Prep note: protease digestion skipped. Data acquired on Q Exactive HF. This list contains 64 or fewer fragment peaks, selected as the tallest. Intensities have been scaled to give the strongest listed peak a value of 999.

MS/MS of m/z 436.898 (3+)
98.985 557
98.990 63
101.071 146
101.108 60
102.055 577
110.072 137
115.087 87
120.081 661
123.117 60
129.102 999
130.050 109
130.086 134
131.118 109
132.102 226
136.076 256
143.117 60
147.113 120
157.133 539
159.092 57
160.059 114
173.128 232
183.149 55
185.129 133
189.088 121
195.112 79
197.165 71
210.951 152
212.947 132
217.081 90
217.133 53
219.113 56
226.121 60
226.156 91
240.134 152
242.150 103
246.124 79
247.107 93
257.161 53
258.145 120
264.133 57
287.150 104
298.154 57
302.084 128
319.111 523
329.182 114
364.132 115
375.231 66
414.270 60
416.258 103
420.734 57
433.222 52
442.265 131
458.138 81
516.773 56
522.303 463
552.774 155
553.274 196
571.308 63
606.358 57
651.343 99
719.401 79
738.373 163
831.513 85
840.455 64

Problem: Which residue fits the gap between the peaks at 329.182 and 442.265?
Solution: The difference is 113.083, which corresponds to leucine or isoleucine (L/I), residue mass 113.084.

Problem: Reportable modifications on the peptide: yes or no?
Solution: Nope.

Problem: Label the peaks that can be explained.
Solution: 132.10 is y1 +L | 375.23 is y3 +RS | 522.30 is y4 +F | 651.34 is y5 +E | 738.37 is y6 +S | 258.15 is b2 +KE | 329.18 is b3 +A | 442.27 is b4 +L | 571.31 is b5 +E | 240.13 is b2-H2O | 101.11 is a1 | 414.27 is a4 | 433.22 is int EFR | 102.06 is imm(E) | 120.08 is imm(F)

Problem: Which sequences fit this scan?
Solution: {"KEALESEFRSL": 0.99}

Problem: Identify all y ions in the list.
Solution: y1, y3, y4, y5 and y6.

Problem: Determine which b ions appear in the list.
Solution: b2, b3, b4 and b5.

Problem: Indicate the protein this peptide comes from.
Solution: Exocyst complex component 7 (EXOC7, Q9UPT5), residues 147 to 157.

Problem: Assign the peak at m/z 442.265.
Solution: m/z 442.265 is b4: the first 4 residues (KEAL), charge 1+.